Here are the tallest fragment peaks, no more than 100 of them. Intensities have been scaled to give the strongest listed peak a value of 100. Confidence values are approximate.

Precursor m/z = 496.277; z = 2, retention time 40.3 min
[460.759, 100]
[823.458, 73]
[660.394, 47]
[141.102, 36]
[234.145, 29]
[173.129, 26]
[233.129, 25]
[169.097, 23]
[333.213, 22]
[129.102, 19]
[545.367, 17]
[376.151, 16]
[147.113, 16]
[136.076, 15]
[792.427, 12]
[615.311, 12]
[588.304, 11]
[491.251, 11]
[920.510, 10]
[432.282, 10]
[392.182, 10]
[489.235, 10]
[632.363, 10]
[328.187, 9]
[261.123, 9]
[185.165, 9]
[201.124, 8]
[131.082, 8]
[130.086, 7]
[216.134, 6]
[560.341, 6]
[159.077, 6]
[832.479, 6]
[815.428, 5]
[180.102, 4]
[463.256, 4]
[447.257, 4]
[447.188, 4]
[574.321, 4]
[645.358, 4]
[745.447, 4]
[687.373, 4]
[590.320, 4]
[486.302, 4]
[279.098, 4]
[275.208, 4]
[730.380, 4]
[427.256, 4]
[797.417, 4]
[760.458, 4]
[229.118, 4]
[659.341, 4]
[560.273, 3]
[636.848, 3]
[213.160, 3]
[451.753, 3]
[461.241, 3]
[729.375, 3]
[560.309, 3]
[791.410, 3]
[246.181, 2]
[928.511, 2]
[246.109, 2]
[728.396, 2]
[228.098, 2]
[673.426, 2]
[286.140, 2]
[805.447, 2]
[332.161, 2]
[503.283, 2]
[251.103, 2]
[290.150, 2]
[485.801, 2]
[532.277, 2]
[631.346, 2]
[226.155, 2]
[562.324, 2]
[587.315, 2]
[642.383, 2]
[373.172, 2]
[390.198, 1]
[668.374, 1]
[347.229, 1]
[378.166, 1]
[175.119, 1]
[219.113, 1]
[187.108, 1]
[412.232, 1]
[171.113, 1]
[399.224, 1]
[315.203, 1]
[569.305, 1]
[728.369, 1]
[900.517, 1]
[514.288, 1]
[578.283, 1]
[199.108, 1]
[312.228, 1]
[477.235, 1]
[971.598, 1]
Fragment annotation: 147.11 [y1]; 234.15 [y2]; 333.21 [y3]; 432.28 [y4]; 545.37 [y5]; 660.39 [y6]; 823.46 [y7]; 412.23 [y7++]; 920.51 [y8]; 460.76 [y8++]; 169.10 [b2]; 332.16 [b3]; 447.19 [b4]; 560.27 [b5]; 659.34 [b6]; 129.10 [y1-H2O]; 130.09 [y1-NH3]; 216.13 [y2-H2O]; 315.20 [y3-H2O]; 642.38 [y6-H2O]; 805.45 [y7-H2O]; 451.75 [y8-H2O++]; 141.10 [a2]; 532.28 [a5]; 631.35 [a6]; 185.17 [int LV-CO]; 187.11 [int VS]; 201.12 [int DL-CO]; 213.16 [int LV]; 229.12 [int DL]; 233.13 [int PY-CO]; 251.10 [int YD-CO]; 261.12 [int PY]; 279.10 [int YD]; 312.23 [int LVV]; 328.19 [int DLV]; 376.15 [int PYD]; 392.18 [int YDL]; 427.26 [int DLVV]; 489.24 [int PYDL]; 491.25 [int YDLV]; 588.30 [int PYDLV]; 687.37 [int PYDLVV]; 136.08 [immonium Y]
Best candidate: APYDLVVSK 0.99
Chemical formula: C46H74N10O14
Theoretical neutral mass: 990.5386 Da
Bond coverage: 8 of 8
Protein match: RND family multidrug efflux pump (SMUL_1711, A0AA86ALN5)
Protein positions: 128-136
Measured neutral mass: 990.539 Da
Order not shown by the fragments: none

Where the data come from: Species listed for the study: Sulfurospirillum multivorans and Sulfurospirillum cavolei NBRC 109482. Sample conditions: material: cells; extract: crude extract, short SDS gel cleanup. Protease for the digest: trypsin. Instrument and fragmentation method: Orbitrap Fusion, HCD.